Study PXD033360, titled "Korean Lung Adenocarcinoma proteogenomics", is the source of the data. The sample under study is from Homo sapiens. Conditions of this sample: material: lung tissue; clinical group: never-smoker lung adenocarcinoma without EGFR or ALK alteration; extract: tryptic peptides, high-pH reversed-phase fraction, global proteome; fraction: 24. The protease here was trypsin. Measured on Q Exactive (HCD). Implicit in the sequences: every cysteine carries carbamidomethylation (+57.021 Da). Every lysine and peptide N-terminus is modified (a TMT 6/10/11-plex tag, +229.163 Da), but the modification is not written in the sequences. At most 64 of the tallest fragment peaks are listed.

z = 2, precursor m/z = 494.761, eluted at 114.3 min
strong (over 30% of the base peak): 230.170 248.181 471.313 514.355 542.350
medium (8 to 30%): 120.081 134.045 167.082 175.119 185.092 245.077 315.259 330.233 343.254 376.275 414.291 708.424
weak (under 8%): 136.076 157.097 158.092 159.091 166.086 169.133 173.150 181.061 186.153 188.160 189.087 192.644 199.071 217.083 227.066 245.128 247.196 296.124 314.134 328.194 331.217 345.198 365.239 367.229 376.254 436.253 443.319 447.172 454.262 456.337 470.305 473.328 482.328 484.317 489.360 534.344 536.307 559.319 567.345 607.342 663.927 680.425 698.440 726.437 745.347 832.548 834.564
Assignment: LAGAPSED
Probability correct: 98%
Other contenders: none close
Chemical formula: C39[13C]4H70N9[15N]O16
Share of listed intensity explained: 68%
Bonds covered: 6 of 7
Source protein: Sulfhydryl oxidase 1 (QSOX1, O00391)
Position in protein: 488-495
Measured neutral mass: 987.507 Da
Interpreted peaks:
- 542.350: b4
- 471.313: b3
- 230.170: cleaved tag
- 514.355: a4
- 343.254: b1
- 245.077: y2-H2O
- 414.291: b2
- 708.424: b6-H2O
- 167.082: internal PS-H2O
- 315.259: a1
- 134.045: y1
- 185.092: internal PS
- 726.437: b6
- 217.083: internal SE
- 157.097: internal PS-CO
- 698.440: a6
- 189.087: internal SE-CO
- 296.124: internal PSE-H2O
- 199.071: internal SE-H2O
- 447.172: y4
- 314.134: internal PSE
- 443.319: a3